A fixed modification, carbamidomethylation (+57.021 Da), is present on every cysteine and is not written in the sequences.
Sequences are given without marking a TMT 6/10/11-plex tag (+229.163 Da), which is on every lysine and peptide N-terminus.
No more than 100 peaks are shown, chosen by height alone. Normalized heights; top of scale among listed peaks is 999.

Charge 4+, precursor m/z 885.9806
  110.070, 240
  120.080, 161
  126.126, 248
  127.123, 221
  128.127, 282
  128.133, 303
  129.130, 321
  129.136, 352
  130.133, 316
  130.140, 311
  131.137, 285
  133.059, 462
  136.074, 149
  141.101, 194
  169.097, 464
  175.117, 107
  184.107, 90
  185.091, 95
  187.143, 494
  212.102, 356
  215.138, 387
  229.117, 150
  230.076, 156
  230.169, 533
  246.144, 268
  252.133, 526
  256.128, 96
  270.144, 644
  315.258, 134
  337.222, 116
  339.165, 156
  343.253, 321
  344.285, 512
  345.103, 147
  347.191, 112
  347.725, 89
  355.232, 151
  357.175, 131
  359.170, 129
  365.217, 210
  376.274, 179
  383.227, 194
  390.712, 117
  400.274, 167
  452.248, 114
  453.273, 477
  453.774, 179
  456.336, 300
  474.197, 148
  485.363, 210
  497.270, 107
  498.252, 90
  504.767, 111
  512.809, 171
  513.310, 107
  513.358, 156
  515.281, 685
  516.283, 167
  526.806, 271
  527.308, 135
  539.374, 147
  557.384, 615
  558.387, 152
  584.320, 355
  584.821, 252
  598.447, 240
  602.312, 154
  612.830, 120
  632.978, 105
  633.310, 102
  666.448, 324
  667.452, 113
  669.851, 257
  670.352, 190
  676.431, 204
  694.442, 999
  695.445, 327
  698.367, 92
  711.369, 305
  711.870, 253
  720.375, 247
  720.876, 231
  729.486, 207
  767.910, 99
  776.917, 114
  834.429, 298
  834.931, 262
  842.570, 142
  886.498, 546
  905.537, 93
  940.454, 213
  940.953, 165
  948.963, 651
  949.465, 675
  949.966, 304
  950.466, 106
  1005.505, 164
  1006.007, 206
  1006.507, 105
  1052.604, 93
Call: IITHPNFNGNTLDNDIM(+15.99)LIKLSSPATLN [0.90]
Modifications: oxidation on M17
Molecular formula: C151[13C]8H260N38[15N]2O48S
Share of listed intensity explained: 54%
Taxon: Sus scrofa
Neutral mass: 3539.893 Da
What each peak is: immonium H = 110.070, immonium F = 120.080, reporter ion = 126.126, reporter ion = 127.123, reporter ion = 128.127, reporter ion = 128.133, reporter ion = 129.130, reporter ion = 129.136, reporter ion = 130.133, reporter ion = 130.140, reporter ion = 131.137, y1+ = 133.059, y2-NH3+ = 229.117, whole tag = 230.169, y2+ = 246.144, internal PAT-H2O = 252.133, internal SPA = 256.128, internal PAT = 270.144, a1+ = 315.258, b1+ = 343.253, internal DND = 345.103, y3+ = 347.191, b4++ = 347.725, internal SPAT = 357.175, internal PNF = 359.170, internal PATL = 383.227, b6++ = 453.273, b6++ 13C = 453.774, b2+ = 456.336, y5-H2O+ = 497.270, y5-NH3+ = 498.252, y5+ = 515.281, y5+ 13C = 516.283, b7++ = 526.806, b7++ 13C = 527.308, b3-H2O+ = 539.374, b3+ = 557.384, b3+ 13C = 558.387, y6+ = 602.312, a4+ = 666.448, a4+ 13C = 667.452, b4-H2O+ = 676.431, b4+ = 694.442, b4+ 13C = 695.445, b11-NH3++ = 711.369, b11-NH3++ 13C = 711.870, b12-NH3++ = 767.910, b6+ = 905.537, b7+ = 1052.604

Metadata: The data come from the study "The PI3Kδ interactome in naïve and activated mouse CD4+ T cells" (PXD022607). The biological material was derived from Mus musculus. Recorded for this sample: material: CD4+ T cell blasts; extract: streptavidin affinity purification; mixed: p110δ-AviTag vs control pull-down, unstimulated vs TCR-stimulated. Cleavage enzyme: trypsin. Data were collected with HCD fragmentation on Q Exactive Plus.